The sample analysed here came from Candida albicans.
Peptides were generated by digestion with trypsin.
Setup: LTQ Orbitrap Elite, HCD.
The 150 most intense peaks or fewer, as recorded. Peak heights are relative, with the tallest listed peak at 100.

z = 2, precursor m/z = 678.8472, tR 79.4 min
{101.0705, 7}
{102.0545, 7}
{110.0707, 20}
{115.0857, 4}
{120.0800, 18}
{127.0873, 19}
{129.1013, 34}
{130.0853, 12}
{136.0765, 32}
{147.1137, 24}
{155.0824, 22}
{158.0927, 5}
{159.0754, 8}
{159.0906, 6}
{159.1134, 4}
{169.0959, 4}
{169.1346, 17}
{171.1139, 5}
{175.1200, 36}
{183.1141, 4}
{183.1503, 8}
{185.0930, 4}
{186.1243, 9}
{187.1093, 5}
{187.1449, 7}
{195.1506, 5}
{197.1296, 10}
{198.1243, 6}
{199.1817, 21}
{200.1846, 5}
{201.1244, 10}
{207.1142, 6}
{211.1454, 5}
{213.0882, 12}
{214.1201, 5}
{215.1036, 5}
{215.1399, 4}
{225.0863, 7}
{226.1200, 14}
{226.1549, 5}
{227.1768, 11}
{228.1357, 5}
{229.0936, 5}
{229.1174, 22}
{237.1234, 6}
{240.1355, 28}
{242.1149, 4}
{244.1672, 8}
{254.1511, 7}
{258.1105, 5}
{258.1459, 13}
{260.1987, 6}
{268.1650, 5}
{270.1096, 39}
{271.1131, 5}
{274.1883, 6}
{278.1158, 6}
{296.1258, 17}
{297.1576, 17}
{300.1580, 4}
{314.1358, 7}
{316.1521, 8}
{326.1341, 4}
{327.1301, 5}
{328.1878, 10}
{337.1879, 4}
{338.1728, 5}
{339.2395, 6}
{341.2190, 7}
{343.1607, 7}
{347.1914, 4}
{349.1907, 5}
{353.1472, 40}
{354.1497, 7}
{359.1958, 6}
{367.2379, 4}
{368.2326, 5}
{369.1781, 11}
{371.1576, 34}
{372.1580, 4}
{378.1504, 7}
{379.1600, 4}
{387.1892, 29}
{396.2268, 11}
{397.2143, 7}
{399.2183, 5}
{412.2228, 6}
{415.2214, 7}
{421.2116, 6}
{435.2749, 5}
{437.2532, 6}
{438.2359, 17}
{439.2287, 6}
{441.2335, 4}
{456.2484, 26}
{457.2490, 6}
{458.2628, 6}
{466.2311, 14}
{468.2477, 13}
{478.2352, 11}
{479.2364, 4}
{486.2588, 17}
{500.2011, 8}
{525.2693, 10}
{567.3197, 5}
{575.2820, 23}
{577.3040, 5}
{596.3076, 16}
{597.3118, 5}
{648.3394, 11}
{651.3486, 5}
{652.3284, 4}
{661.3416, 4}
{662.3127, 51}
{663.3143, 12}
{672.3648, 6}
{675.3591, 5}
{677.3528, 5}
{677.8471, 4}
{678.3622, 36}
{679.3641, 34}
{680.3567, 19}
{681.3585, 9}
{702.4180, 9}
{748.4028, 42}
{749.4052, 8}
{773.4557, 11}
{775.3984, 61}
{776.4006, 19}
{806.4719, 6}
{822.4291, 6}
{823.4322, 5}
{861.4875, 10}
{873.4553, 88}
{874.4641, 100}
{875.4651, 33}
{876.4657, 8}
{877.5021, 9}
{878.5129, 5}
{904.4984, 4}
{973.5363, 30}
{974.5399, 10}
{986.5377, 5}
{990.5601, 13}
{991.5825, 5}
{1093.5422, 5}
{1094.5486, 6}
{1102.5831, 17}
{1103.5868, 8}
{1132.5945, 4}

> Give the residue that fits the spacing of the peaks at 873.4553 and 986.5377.
The separation is 113.0824, consistent with leucine or isoleucine (L/I) at residue mass 113.0841.

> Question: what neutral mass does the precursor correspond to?
First m/z − 1.00728, then × 2: 1355.680 Da.

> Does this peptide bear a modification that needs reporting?
No, nothing to report.

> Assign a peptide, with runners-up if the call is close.
* GPDTIPQAVEAMK	high

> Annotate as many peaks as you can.
* 101.07 = immonium Q
* 102.05 = immonium E
* 127.09 = a2
* 129.10 = y1-H2O
* 130.09 = y1-NH3
* 147.11 = y1
* 155.08 = b2
* 242.11 = a3
* 270.11 = b3
* 271.11 = b3 isotope
* 296.13 = internal-PDT-H2O
* 297.16 = internal-PQA
* 300.16 = internal-AVE
* 314.14 = internal-PDT
* 343.16 = a4
* 349.19 = y3
* 353.15 = b4-H2O
* 354.15 = b4-H2O isotope
* 371.16 = b4
* 372.16 = b4 isotope
* 396.23 = internal-PQAV
* 466.23 = b5-H2O
* 478.24 = y4
* 479.24 = y4 isotope
* 525.27 = internal-PQAVE
* 577.30 = y5
* 596.31 = internal-PQAVEA
* 597.31 = internal-PQAVEA isotope
* 648.34 = y6
* 652.33 = internal-PDTIPQ
* 873.46 = y8
* 986.54 = y9

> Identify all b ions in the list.
b2, b3 and b4.

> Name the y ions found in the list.
y1, y3, y4, y5, y6, y8 and y9.

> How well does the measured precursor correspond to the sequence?
Taking 678.8450 as the calculated m/z, the error equals +3.2 ppm.